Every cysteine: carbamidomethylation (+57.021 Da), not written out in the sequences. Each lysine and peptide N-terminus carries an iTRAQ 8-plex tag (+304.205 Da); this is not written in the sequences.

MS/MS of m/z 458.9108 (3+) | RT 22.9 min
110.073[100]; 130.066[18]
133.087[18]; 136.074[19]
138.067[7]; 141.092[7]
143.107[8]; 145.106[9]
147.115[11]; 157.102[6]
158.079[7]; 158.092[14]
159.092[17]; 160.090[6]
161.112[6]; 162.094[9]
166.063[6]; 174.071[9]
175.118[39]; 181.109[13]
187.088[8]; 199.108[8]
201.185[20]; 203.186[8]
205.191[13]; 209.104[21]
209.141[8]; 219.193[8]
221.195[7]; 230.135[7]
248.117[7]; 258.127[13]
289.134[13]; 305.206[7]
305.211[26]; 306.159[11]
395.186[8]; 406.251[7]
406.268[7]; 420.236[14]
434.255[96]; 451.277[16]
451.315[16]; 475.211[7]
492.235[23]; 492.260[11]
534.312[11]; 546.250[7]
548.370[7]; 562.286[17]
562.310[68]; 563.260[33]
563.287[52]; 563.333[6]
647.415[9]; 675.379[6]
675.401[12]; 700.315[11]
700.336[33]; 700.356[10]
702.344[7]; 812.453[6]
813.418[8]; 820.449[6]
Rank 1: EQIHAWMR, probability 0.99
Mods: only the fixed ones | Chemical formula: C54[13C]7H95N18[15N]O15S | Calculated monoisotopic mass: 1373.7181 Da | Precursor error: -5.5 ppm | Explained intensity: 57%
Peak labels: imm(H) (110.07), y1-NH3 (158.09), imm(W) (159.09), y1 (175.12), internal HA-CO (181.11), internal HA (209.10), y2-NH3 (289.13), intact tag (305.21), y2 (306.16), a1 (406.27), b1 (434.26), y3-NH3 (475.21), y3 (492.24), a2 (534.31), y4-NH3 (546.25), b2 (562.31), y4 (563.29), a3 (647.42), b3 (675.40), y5 (700.34), b4 (812.45), y6 (813.42)

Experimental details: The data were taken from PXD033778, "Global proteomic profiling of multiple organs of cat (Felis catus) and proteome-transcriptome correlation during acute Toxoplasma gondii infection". Biological source: Felis catus. Sample details: time: 7 days post-infection. The digestion used trypsin. Instrument: TripleTOF 5600.